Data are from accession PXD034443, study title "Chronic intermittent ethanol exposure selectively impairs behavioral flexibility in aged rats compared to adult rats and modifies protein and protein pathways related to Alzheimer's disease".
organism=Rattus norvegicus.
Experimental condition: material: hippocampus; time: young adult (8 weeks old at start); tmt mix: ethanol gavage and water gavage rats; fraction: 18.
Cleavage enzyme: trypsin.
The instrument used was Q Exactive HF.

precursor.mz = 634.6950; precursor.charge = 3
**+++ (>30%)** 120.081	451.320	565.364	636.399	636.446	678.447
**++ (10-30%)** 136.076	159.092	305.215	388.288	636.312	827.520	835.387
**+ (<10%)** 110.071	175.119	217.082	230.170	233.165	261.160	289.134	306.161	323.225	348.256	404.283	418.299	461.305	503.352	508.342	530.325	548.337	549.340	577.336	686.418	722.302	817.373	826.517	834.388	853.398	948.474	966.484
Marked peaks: 451.320: y1 | 565.364: y2 | 678.447: y3 | 548.337: y2-17 | 306.161: a2 | 217.082: int TD | 233.165: int LF-28 | 261.160: int LF | 120.081: immonium F | 159.092: immonium W | 305.215: intact tag
Proposed peptides:
#1 WFTDTSIILFLNK[TMTpro]: 0.55
Observed mass: 1901.063 Da